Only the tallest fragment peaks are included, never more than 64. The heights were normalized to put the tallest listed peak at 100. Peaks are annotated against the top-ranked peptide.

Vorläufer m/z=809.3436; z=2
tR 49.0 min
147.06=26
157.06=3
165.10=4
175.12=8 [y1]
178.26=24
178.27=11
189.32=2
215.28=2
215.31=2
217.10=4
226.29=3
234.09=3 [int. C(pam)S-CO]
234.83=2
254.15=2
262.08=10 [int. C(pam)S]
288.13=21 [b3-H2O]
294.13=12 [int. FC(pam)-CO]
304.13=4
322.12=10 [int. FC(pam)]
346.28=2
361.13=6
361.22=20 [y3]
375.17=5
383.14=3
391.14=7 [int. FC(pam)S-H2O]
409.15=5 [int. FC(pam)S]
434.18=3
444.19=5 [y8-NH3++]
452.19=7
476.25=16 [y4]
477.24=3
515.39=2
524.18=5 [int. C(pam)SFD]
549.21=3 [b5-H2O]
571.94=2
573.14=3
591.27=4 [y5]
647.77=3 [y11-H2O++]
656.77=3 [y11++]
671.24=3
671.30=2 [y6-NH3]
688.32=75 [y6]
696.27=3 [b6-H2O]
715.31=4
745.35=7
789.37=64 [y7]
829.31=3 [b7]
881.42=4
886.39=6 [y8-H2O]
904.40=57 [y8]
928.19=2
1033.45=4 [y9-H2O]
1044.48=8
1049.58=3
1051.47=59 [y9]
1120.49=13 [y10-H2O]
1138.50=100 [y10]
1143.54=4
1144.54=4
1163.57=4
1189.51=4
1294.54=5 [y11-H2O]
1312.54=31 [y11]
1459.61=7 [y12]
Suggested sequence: GTFC(pam)SFDTPDDSVR [75%]

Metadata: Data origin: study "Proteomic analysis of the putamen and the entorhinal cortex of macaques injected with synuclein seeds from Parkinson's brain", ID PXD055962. The sample: organism: Papio (baboon). Proteolytic enzyme: trypsin. Recorded with HCD fragmentation (instrument: Orbitrap Fusion Lumos).